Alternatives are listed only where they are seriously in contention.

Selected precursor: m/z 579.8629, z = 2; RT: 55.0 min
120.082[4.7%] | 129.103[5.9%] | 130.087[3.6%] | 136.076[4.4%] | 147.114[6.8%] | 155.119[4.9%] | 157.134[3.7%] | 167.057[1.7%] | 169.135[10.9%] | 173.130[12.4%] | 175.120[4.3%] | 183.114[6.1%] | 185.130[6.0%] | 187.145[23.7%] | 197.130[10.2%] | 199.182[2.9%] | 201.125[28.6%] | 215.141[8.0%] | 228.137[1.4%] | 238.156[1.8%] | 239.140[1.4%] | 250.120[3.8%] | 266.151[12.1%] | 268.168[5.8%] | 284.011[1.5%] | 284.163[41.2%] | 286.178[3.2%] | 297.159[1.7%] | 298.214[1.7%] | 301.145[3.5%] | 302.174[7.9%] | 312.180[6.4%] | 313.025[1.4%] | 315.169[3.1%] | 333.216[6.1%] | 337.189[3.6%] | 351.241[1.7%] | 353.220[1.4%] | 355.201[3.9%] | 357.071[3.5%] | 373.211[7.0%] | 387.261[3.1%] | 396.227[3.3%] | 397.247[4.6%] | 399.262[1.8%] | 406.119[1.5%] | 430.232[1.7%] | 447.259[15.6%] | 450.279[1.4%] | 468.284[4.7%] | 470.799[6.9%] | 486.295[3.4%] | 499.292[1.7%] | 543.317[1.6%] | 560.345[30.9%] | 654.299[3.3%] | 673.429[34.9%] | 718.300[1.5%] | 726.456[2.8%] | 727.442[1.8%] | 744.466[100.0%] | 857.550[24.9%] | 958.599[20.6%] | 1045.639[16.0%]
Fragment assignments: y1 +K = 147.114, y3 +SV = 333.216, y4 +N = 447.259, y5 +L = 560.345, y6 +I = 673.429, y7 +A = 744.466, y8 +I = 857.550, y9 +T = 958.599, y10 +S = 1045.639, b2 +LS = 201.125, b3 +T = 302.174, b5 +IA = 486.295, y1-18 = 129.103, y1-17 = 130.087, y4-17 = 430.232, y5-17 = 543.317, y7-18 = 726.456, y7-17 = 727.442, y9-18^2 = 470.799, b2-18 = 183.114, b3-18 = 284.163, b4-18 = 397.247, b5-18 = 468.284, a2 = 173.130, internal IA-28 = 157.134, internal IA = 185.130, internal TI-28 = 187.145, internal TI-18 = 197.130, internal TI = 215.141, internal LN = 228.137, internal TIA-18 = 268.168, internal TIA = 286.178, internal LNS-18 = 297.159, internal IAI = 298.214, internal LNS = 315.169, internal STIA = 373.211, internal TIAI = 399.262
Assignment: LSTIAILNSVK (prob. 0.99)
Modifications: none | Theoretical neutral mass: 1157.7020 Da | Precursor error: +8.0 ppm | Explained intensity: 83% | Bonds covered: 9 of 10 | Organism: Homo sapiens | Neutral mass: 1157.711 Da | Stretches of unproven order: S9-V10

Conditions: Organism: Homo sapiens. The fragments were produced by HCD.